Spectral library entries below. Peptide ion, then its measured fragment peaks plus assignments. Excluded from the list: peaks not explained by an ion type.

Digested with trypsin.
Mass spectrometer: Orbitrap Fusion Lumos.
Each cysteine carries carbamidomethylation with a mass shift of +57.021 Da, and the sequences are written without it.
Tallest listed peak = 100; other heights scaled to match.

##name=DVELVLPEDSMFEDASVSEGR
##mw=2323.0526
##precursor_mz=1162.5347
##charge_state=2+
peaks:
175.12;4.5 <y1>
187.11;26.4 <a2>
213.16;5.8 <int LV>
215.10;34.5 <b2>
215.14;5.8 <int EL-CO>
227.10;4.8 <int PE>
229.12;6.5 <int VE>
232.14;13.1 <y2>
243.13;11.6 <int EL>
342.13;7.4 <int PED>
342.20;8.6 <int VEL>
344.14;100.0 <b3>
439.22;6.4 <b4-H2O>
448.21;13.7 <y4>
457.23;81.7 <b4>
528.30;7.0 <a5>
556.30;23.2 <b5>
705.35;50.2 <y7>
949.42;5.4 <y9>
1096.49;17.0 <y10>
1314.56;31.7 <y12>
1429.58;10.0 <y13>
1655.68;98.1 <y15>
//
Assignment confidence: 99%

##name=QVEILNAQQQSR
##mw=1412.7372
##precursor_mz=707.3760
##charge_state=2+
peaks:
101.07;5.2 <a1>
102.05;6.2 <imm(E)>
175.12;6.6 <y1>
200.14;43.3 <a2>
210.12;14.3 <b2-H2O>
211.11;12.2 <b2-NH3>
228.13;22.0 <b2>
262.15;5.1 <y2>
339.17;24.9 <b3-H2O>
340.15;23.9 <b3-NH3>
357.18;27.1 <b3>
390.21;6.7 <y3>
452.25;11.0 <b4-H2O>
453.23;11.1 <b4-NH3>
470.26;5.9 <b4>
518.27;14.2 <y4>
565.33;5.7 <b5-H2O>
629.30;5.1 <y5-NH3>
646.33;23.1 <y5>
717.36;38.4 <y6>
814.38;7.3 <y7-NH3>
831.40;100.0 <y7>
927.46;9.8 <y8-NH3>
944.49;99.3 <y8>
1057.57;43.2 <y9>
1186.61;86.0 <y10>
//
Assignment confidence: 99%

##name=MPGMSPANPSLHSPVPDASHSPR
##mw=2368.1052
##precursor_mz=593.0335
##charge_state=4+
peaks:
104.05;20.5 <imm(M)>
110.07;14.9 <imm(H)>
155.08;10.2 <int PG>
201.12;9.2 <int SL>
225.10;6.2 <int HS>
248.63;6.4 <y4 2+>
283.14;8.0 <int PAN>
286.12;14.6 <b3>
359.20;11.0 <y3>
373.15;6.5 <int PGMS>
496.26;7.4 <y4>
583.29;9.8 <y5>
654.33;22.0 <y6>
769.36;7.5 <y7>
866.41;100.0 <y8>
1062.53;26.2 <y10>
1149.56;18.1 <y11>
1286.61;21.0 <y12>
1503.70;6.3 <b15>
1565.78;8.5 <y15-H2O>
1583.79;28.0 <y15>
1865.92;45.2 <y18>
1952.95;26.1 <y19>
2238.06;28.3 <y22>
//
Assignment confidence: 99%

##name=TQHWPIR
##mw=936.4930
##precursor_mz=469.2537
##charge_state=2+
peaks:
110.07;100.0 <imm(H)>
175.12;46.7 <y1>
354.70;34.4 <y5 2+>
367.17;28.8 <b3>
385.26;81.7 <y3>
571.34;89.6 <y4>
708.39;80.4 <y5>
//
Assignment confidence: 95%

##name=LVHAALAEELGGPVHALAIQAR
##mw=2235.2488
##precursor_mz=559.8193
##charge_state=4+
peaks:
102.05;23.3 <imm(E)>
110.07;32.1 <imm(H)>
169.13;17.0 <int PV-CO>
185.16;12.0 <a2>
197.13;15.0 <int PV>
209.10;16.9 <int HA>
350.22;18.8 <b3>
421.26;17.2 <b4>
487.30;10.0 <y4>
492.29;38.0 <b5>
605.38;28.6 <b6>
671.42;46.7 <y6>
676.41;29.7 <b7>
742.46;76.2 <y7>
805.46;22.7 <b8>
879.51;100.0 <y8>
934.49;20.8 <b9>
1075.64;10.6 <y10>
1132.66;15.9 <y11>
1189.68;72.2 <y12>
1302.76;34.4 <y13>
//
Assignment confidence: 99%

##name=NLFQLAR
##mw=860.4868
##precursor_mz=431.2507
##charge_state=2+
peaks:
120.08;14.0 <imm(F)>
158.09;2.9 <y1-NH3>
175.12;14.6 <y1>
200.14;65.0 <a2>
228.13;8.4 <b2>
229.13;3.7 <y2-NH3>
246.16;5.8 <y2>
276.13;11.0 <int FQ>
342.21;5.6 <y3-NH3>
359.24;13.8 <y3>
375.20;4.4 <b3>
389.22;4.5 <int LFQ>
469.29;4.1 <y4-H2O>
470.27;8.2 <y4-NH3>
487.30;35.0 <y4>
617.34;4.2 <y5-NH3>
634.37;100.0 <y5>
747.45;4.8 <y6>
//
Assignment confidence: 99%